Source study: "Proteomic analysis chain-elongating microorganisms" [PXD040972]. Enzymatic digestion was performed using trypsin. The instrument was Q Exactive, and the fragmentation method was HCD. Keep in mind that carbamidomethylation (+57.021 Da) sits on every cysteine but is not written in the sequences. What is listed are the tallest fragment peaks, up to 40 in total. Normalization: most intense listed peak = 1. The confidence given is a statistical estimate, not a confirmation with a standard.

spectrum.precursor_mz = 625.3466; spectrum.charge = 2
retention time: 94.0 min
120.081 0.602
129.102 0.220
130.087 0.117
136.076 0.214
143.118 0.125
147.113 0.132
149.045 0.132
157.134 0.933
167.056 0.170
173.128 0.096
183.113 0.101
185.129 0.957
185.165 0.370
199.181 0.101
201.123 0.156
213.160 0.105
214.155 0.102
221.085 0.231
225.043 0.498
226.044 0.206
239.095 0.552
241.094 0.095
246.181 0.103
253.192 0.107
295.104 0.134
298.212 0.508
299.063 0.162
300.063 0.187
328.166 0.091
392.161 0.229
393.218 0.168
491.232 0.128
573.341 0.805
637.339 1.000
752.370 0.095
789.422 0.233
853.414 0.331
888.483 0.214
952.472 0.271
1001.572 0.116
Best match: ALIVTDPFM(+15.99)VK
Est. probability: 99%
Mods: oxidation on M9
Elemental formula: C58H96N12O16S
Calculated mass: 1248.6788 Da
Mass error: -0.1 ppm
Share of listed intensity explained: 67%
Order not fixed by the main ion series: A1-L2, P7-F8
Fragment assignments: immonium F = 120.081; y1-H2O = 129.102; y1-NH3 = 130.087; y1 = 147.113; a2 = 157.134; internal VT-CO = 173.128; internal VT-H2O = 183.113; b2 = 185.129; internal IV-CO = 185.165; internal VT = 201.123; internal IV = 213.160; y2 = 246.181; b3 = 298.212; internal PFM(+15.99) = 392.161; y3 = 393.218; internal PFM(+15.99)V = 491.232; y5-CH4SO = 573.341; y5 = 637.339; y6 = 752.370; y7 = 853.414; y8-CH4SO = 888.483; y9-CH4SO = 1001.572